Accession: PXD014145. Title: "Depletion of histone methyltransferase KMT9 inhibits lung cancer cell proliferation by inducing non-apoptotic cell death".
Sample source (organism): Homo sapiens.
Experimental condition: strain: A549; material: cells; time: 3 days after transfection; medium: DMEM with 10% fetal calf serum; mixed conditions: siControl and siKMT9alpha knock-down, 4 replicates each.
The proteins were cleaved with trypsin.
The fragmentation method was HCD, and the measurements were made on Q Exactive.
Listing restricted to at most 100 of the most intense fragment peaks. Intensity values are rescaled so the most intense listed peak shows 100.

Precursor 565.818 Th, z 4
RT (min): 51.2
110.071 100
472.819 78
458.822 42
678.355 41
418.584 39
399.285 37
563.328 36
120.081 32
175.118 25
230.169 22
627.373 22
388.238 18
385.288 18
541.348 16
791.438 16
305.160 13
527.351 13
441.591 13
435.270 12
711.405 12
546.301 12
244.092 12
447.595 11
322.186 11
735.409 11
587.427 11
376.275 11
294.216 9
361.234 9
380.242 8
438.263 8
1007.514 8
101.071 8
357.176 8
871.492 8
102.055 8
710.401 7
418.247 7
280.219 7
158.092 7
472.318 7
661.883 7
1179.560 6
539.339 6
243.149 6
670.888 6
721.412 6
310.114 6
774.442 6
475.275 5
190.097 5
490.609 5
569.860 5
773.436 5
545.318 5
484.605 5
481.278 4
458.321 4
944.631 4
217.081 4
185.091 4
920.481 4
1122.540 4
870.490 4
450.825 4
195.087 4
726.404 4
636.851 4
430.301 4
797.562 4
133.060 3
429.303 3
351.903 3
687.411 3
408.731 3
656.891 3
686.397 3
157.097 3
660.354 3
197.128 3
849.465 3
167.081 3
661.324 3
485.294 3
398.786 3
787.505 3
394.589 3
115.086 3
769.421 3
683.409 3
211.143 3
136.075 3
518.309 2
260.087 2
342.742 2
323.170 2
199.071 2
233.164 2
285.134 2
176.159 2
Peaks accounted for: imm(Q) = 101.071; imm(E) = 102.055; imm(H) = 110.071; imm(F) = 120.081; y1-NH3 = 158.092; y1 = 175.118; HG internal = 195.087; SE-H2O internal = 199.071; PL internal = 211.143; SE internal = 217.081; intact tag = 230.169; DQ internal = 244.092; GDS internal = 260.087; FH internal = 285.134; b1++ = 294.216; y2-NH3 = 305.160; HGD internal = 310.114; y2 = 322.186; b2++ = 342.742; IDQ internal = 357.176; b5+++ = 361.234; b6+++ = 380.242; b3++ = 399.285; y3-NH3 = 418.247; b7+++ = 418.584; y3 = 435.270; b8+++ = 447.595; b4++ = 472.819; b9+++ = 490.609; b5++ = 541.348; y4-H2O = 545.318; y4-NH3 = 546.301; y4 = 563.328; b6++ = 569.860; b1 = 587.427; b7++ = 627.373; y5-NH3 = 661.324; b8-H2O++ = 661.883; b8++ = 670.888; y5 = 678.355; b9-H2O++ = 726.404; b9++ = 735.409; y6 = 791.438; b3 = 797.562; b11++ = 849.465; y7 = 920.481; b4 = 944.631; y8 = 1007.514; y9 = 1122.540; y10 = 1179.560
Possible identities:
* [TMT6plex]-K[TMT6plex]PLFHGDSEIDQLFR | 99%
Modified residues: a TMT 6/10/11-plex tag on the N-terminus and a TMT 6/10/11-plex tag on K1
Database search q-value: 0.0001
Protein: Cyclin-dependent kinase 1 (CDK1, P06493)
Organism: Homo sapiens
Neutral mass: 2259.243 Da
Likely interfering peptide: [TMT6plex]-SAPPQLPSFYK[TMT6plex] [z=3] - y1 = 376.275; b2 = 388.238; b3 = 485.294; y2 = 539.339; b5 = 710.401; y4 = 773.436; y5 = 870.490